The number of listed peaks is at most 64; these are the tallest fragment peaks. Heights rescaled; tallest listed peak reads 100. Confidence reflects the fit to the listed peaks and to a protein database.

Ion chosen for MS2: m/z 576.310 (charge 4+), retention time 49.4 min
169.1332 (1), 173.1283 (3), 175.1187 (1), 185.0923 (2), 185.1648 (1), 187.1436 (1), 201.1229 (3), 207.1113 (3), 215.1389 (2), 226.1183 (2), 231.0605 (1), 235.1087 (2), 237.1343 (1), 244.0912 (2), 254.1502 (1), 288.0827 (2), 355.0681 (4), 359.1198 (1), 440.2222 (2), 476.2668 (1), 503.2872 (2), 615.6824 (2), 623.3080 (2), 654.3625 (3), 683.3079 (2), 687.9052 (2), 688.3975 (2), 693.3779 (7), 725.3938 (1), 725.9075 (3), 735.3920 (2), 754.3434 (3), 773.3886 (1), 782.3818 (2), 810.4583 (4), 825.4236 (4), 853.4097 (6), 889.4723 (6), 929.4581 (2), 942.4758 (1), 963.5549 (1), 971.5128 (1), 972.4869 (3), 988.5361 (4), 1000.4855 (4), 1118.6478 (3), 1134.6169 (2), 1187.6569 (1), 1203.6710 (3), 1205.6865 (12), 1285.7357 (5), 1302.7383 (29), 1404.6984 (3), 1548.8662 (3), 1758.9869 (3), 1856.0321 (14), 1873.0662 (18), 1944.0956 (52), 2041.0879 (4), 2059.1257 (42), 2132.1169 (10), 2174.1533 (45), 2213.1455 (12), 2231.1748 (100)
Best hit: AGDDAPRAVFPSIVGRPRHQGV (confidence 0.99)
Modifications: none; Chemical formula: C100H160N34O29; Calculated mass: 2301.2090 Da; Intensity explained: 86%; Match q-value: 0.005; Measured neutral mass: 2301.211 Da; Stretches of unproven order: P6-R7, V14-R16, P17-R18, H19-V22
Annotation: int. SI-CO 173.1283, int. PS 185.0923, int. SI 201.1229, int. DD 231.0605, b3 244.0912, int. GDD 288.0827, b4 359.1198, y4 440.2222, y9^2+ 503.2872, b7 683.3079, y6 693.3779, y13^2+ 725.3938, b8 754.3434, y15^2+ 810.4583, a9 825.4236, b9 853.4097, y8-NH3 889.4723, y18-H2O^2+ 963.5549, a10 972.4869, y9-NH3 988.5361, b10 1000.4855, y10 1118.6478, y11-H2O 1187.6569, y11 1205.6865, y12 1302.7383, y14 1548.8662, y16-NH3 1758.9869, y17-NH3 1856.0321, y17 1873.0662, y18 1944.0956, y19-H2O 2041.0879, y19 2059.1257, y20 2174.1533, y21-H2O 2213.1455, y21 2231.1748

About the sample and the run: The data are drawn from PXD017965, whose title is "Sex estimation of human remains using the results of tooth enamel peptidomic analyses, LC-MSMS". This one is from Homo sapiens. Experimental condition: material: tooth enamel (archaeological remains). The spectra come from peptides that were not subjected to protease digestion. Acquired on Q Exactive.